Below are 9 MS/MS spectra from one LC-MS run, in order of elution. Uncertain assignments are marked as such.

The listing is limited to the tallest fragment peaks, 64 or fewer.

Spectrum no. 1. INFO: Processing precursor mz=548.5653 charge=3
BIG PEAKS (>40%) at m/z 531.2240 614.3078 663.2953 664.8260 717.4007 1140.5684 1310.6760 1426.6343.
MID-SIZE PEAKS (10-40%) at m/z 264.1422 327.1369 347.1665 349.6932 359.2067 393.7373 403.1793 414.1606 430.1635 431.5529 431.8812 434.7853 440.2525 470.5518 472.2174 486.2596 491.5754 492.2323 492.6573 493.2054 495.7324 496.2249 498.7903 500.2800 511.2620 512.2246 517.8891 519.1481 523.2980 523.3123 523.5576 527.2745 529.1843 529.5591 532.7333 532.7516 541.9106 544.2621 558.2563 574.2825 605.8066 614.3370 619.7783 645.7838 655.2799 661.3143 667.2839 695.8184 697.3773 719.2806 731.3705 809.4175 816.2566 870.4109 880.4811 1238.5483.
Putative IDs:
#1 GC(+57.02)TSSSSLS(+79.97)PPRGDR [0.80]
#2 GC(+57.02)TSSSS(+79.97)LSPPRGDR [0.20]
Positional isomers that this scan does not fully resolve.
Species: Homo sapiens
Annotated peaks, assuming the first: {"347.1665": "y3", "527.2745": "y10-H3PO4++", "529.5591": "y14+++", "532.7516": "y9++", "614.3078": "y12-H3PO4++", "619.7783": "y11++", "663.2953": "y12++", "664.8260": "y13-H3PO4++", "697.3773": "y6", "1140.5684": "y11-H3PO4", "1238.5483": "y11", "1426.6343": "y13"}

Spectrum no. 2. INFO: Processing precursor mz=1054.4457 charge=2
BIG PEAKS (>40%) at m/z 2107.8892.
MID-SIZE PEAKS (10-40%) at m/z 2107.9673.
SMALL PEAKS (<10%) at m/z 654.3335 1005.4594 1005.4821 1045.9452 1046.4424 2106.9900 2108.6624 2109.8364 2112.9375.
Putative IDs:
#1 FIHQQPQS(+79.97)SS(+79.97)PVYGSSAK [0.15]
#2 FIHQQPQS(+79.97)SSPVY(+79.97)GSSAK [0.10]
#3 FIHQQPQS(+79.97)SSPVYGSS(+79.97)AK [0.05]
#4 FIHQQPQS(+79.97)SSPVYGS(+79.97)SAK [0.05]
Positional isomers that this scan does not fully resolve.
Annotated peaks, assuming the first: {"654.3335": "b5", "1005.4594": "p-H3PO4++", "1045.9452": "p-NH3++", "1046.4424": "b8", "2107.8892": "p"}

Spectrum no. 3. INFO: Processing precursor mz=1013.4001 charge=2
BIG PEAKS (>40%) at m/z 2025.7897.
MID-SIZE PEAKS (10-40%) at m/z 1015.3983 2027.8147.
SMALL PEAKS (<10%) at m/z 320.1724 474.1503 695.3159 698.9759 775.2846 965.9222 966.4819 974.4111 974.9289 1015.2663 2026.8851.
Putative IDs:
#1 YRPYDGAAS(+79.97)AY(+79.97)AQNYR [0.10]
#2 YRPYDGAASAY(+79.97)AQNY(+79.97)R [0.10]
#3 YRPY(+79.97)DGAASAY(+79.97)AQNYR [0.10]
#4 YRPYDGAAS(+79.97)AYAQNY(+79.97)R [0.10]
Positional isomers that this scan does not fully resolve.
Annotated peaks, assuming the first: {"320.1724": "b2", "695.3159": "b5", "2025.7897": "p"}

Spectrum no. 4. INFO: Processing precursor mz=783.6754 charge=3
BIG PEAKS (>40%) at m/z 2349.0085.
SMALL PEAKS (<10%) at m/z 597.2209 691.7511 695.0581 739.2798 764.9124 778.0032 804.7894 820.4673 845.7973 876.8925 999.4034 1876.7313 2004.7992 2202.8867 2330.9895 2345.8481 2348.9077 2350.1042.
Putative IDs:
#1 DTENHTSVDGY(+79.97)TEPHIQPTK [0.85]
Species: Homo sapiens
Annotated peaks: {"597.2209": "b5", "691.7511": "b12-H2O++", "778.0032": "p-NH3+++", "804.7894": "b14-H2O++", "820.4673": "y7", "876.8925": "y15++", "999.4034": "b9", "1876.7313": "b16", "2004.7992": "b17", "2202.8867": "b19", "2349.0085": "p"}

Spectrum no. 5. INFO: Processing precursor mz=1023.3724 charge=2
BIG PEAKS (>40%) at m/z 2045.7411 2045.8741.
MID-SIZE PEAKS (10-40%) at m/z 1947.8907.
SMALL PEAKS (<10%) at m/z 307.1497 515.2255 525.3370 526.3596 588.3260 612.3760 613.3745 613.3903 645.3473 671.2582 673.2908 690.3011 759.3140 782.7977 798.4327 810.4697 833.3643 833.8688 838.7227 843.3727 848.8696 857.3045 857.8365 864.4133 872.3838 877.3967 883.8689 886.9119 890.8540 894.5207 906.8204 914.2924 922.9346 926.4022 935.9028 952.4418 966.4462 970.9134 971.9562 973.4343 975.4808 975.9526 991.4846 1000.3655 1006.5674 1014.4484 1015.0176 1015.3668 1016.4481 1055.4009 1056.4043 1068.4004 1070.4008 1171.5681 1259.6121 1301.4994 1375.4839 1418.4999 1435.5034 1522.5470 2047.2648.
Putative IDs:
#1 AYADSYY(+79.97)Y(+79.97)EDGGMKPR [0.85]
Species: Homo sapiens
Annotated peaks: {"588.3260": "y5", "645.3473": "y6", "671.2582": "b6", "872.3838": "y8-NH3", "914.2924": "b7", "1375.4839": "y10", "2045.7411": "p"}

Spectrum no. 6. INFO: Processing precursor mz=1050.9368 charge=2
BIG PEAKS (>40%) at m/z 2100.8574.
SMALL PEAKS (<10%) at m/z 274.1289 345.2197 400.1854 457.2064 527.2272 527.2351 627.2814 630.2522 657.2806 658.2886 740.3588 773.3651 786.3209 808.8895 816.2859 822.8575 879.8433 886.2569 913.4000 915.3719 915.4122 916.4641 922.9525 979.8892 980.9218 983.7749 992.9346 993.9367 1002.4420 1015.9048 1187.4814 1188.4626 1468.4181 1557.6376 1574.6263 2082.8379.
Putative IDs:
#1 AAEAGGAEEQY(+79.97)GFLTT(+79.97)PTK [0.60]
#2 AAEAGGAEEQY(+79.97)GFLT(+79.97)TPTK [0.25]
Positional isomers that this scan does not fully resolve.
Species: Homo sapiens
Annotated peaks, assuming the first: {"345.2197": "y3", "400.1854": "b5", "457.2064": "b6", "627.2814": "y5", "657.2806": "b8", "740.3588": "y6", "786.3209": "b9", "879.8433": "y15++", "915.3719": "y16++", "979.8892": "y17++", "1187.4814": "y9", "1557.6376": "b15-H2O", "2100.8574": "p"}

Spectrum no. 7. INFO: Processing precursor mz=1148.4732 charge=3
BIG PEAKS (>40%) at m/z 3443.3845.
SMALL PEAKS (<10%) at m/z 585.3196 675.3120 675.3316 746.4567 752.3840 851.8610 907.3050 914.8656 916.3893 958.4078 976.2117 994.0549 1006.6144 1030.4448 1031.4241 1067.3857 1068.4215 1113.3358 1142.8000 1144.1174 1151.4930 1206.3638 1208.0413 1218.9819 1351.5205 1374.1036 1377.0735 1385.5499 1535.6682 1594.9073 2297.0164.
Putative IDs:
#1 RGSDAS(+79.97)DFDLLETQSAC(+57.02)SDTSESSAAGGQGNSR [0.15]
#2 RGS(+79.97)DASDFDLLETQSAC(+57.02)SDTSESSAAGGQGNSR [0.15]
#3 RGSDASDFDLLETQS(+79.97)AC(+57.02)SDTSESSAAGGQGNSR [0.10]
#4 RGSDASDFDLLET(+79.97)QSAC(+57.02)SDTSESSAAGGQGNSR [0.05]
Positional isomers that this scan does not fully resolve.
Annotated peaks, assuming the first: {"675.3120": "y7", "851.8610": "b15++", "914.8656": "y19++", "1068.4215": "b19++", "1142.8000": "p-NH3+++", "3443.3845": "p"}

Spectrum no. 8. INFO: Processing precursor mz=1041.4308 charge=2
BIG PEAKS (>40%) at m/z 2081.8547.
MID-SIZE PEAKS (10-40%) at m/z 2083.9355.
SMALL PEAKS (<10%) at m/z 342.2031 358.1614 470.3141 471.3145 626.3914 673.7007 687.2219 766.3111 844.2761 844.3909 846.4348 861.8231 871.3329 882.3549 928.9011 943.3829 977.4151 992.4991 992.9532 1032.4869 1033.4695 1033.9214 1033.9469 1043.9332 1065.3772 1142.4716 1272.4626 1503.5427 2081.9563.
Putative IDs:
#1 EVIKPY(+79.97)DWTY(+79.97)TTDYK [0.20]
#2 EVIKPY(+79.97)DWTYTTDY(+79.97)K [0.10]
#3 EVIKPY(+79.97)DWT(+79.97)YTTDYK [0.05]
#4 EVIKPY(+79.97)DWTYTT(+79.97)DYK [0.05]
Positional isomers that this scan does not fully resolve.
Annotated peaks, assuming the first: {"342.2031": "b3", "861.8231": "y12-H2O++", "1272.4626": "y9", "2081.8547": "p"}

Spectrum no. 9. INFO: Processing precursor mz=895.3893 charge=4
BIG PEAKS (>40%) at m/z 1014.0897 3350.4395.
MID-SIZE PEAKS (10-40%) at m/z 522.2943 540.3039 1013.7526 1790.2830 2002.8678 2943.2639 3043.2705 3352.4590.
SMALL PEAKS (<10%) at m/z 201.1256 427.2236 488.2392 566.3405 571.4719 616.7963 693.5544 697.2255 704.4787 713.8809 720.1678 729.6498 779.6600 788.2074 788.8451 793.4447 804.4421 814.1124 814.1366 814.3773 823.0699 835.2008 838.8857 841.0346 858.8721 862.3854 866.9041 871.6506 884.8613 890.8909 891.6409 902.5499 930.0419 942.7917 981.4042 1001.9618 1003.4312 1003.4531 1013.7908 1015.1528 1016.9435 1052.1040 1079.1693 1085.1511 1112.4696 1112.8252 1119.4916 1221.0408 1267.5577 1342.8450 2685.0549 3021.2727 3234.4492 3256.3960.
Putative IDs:
#1 DLPTIPGVTS(+79.97)PSSDEPPMEASQSHLRNS(+79.97)PEDK [0.45]
#2 DLPTIPGVTSPS(+79.97)SDEPPMEASQSHLRNS(+79.97)PEDK [0.10]
#3 DLPTIPGVTSPSS(+79.97)DEPPMEASQSHLRNS(+79.97)PEDK [0.10]
#4 DLPTIPGVTS(+79.97)PSSDEPPMEASQS(+79.97)HLRNSPEDK [0.05]
Positional isomers that this scan does not fully resolve.
Annotated peaks, assuming the first: {"201.1256": "a2", "427.2236": "b4", "488.2392": "y4", "522.2943": "b5-H2O", "540.3039": "b5", "793.4447": "b8", "890.8909": "p-H2O++++", "981.4042": "y26+++", "1013.7526": "y27+++", "1014.0897": "y27+++ isotope", "2002.8678": "y17", "2685.0549": "y23", "3021.2727": "y27-H2O", "3350.4395": "y30"}

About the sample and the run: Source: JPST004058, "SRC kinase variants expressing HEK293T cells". The sample material stems from Homo sapiens. Conditions of this sample: strain: HEK293T; material: cell lysate; extract: TiO2 phosphopeptide enrichment. The proteins were cleaved with trypsin.